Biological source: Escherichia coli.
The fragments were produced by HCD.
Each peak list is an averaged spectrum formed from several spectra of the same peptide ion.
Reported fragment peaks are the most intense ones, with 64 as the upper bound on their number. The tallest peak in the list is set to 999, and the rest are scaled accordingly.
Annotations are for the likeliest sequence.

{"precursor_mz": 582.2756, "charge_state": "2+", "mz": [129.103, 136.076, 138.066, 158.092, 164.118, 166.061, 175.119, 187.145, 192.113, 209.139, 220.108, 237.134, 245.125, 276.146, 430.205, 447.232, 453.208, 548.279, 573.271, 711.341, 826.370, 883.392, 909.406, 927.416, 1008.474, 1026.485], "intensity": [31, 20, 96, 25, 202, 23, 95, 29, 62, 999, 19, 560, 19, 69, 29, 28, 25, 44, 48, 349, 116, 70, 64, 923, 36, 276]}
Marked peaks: 175.119 -> y1; 447.232 -> y4; 548.279 -> y5; 711.341 -> y6; 826.370 -> y7; 927.416 -> y8; 1026.485 -> y9; 237.134 -> b2; 453.208 -> b4; 158.092 -> y1-NH3; 245.125 -> y2-NH3; 430.205 -> y4-NH3; 909.406 -> y8-H2O; 1008.474 -> y9-H2O; 209.139 -> a2; 573.271 -> prec-H2O++; 136.076 -> Imm-Y
Top hit: HVTDYTNASR (99%)
Protein match: Glycerol kinase (glpK, P0A6F3) | Location: 180-189 | Taxon: Escherichia coli | Order taken from the database: N7-S9